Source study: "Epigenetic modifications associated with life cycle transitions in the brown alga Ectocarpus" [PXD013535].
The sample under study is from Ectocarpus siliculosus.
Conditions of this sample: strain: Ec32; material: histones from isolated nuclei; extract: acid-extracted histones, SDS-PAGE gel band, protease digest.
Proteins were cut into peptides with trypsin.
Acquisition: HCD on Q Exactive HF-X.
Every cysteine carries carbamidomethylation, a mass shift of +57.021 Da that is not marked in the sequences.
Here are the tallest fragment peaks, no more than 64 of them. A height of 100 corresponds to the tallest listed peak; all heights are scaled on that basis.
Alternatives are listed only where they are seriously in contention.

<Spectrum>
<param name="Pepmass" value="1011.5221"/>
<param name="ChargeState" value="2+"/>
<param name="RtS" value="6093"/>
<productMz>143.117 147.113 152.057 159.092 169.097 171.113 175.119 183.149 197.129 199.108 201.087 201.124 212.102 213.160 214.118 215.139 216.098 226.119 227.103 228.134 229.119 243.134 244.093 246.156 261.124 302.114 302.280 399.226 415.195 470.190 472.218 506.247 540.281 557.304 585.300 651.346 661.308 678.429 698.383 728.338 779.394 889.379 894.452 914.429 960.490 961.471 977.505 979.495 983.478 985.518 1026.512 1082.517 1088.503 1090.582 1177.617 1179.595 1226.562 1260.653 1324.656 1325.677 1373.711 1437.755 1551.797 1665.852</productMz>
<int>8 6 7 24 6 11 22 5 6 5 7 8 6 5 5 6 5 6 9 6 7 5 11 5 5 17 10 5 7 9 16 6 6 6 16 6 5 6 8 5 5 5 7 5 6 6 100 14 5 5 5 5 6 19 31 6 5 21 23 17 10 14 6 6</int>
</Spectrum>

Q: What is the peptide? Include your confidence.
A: AVWDLLM[Oxidation]SLPTQYELAR
Confidence in the match: 99%
Next best: nothing close

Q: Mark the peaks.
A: a2 143.117 | immonium W 159.092 | b2 171.113 | y1 175.119 | internal PT 199.108 | internal SL 201.124 | internal EL-CO 215.139 | internal DL 229.119 | internal EL 243.134 | y2 246.156 | internal WD 302.114 | internal SLPT 399.226 | internal WDL 415.195 | b4 472.218 | a5 557.304 | b5 585.300 | y5 651.346 | b6 698.383 | y6 779.394 | y8-NH3 960.490 | y8 977.505 | y9 1090.582 | y10 1177.617 | y11-CH4SO 1260.653 | y11 1324.656 | y12 1437.755 | y14 1665.852

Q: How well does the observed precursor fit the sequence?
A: Error +0.2 ppm vs. calculated m/z 1011.5219.

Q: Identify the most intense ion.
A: The ion y8 accounts for m/z 977.505: the last 8 residues (PTQYELAR), charge 1+.

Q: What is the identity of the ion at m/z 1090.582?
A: It is y9 at m/z 1090.582: the last 9 residues (LPTQYELAR), charge 1+.